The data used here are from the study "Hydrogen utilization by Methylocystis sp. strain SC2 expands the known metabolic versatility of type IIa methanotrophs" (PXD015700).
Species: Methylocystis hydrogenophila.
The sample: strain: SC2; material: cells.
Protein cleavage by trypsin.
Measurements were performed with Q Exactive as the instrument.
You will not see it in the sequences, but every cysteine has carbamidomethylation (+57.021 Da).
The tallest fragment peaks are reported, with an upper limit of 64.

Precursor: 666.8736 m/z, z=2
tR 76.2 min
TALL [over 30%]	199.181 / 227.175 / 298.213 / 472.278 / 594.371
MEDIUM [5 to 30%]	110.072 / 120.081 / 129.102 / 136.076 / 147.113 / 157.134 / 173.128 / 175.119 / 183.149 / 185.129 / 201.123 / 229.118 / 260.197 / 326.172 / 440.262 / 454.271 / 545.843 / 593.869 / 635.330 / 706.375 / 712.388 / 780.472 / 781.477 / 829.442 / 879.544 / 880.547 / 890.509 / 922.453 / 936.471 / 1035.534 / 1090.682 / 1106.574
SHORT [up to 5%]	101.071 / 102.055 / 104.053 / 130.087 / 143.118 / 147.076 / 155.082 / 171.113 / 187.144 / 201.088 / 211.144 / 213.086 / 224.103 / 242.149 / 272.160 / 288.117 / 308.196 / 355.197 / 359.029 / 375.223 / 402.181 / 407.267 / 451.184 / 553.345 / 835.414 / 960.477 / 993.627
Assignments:
147.113	y1
260.197	y2
375.223	y3
472.278	y4
706.375	y6
835.414	y7
922.453	y8
1035.534	y9
1106.574	y10
227.175	b2
298.213	b3
129.102	y1-H2O
130.087	y1-NH3
199.181	a2
157.134	internal-IA-CO
173.128	internal-LS-CO
185.129	internal-IA
201.088	internal-EA
201.123	internal-LS
213.086	internal-PD
229.118	internal-DL
272.160	internal-ALS
288.117	internal-SEA
326.172	internal-PDL
451.184	internal-SEAY
102.055	imm. E
136.076	imm. Y
Peptide candidates:
1. LIALSEAYPDLK (prob. 80%)
2. LLAVTEAYPDLK (prob. 10%)
Precursor neutral mass: 1331.733 Da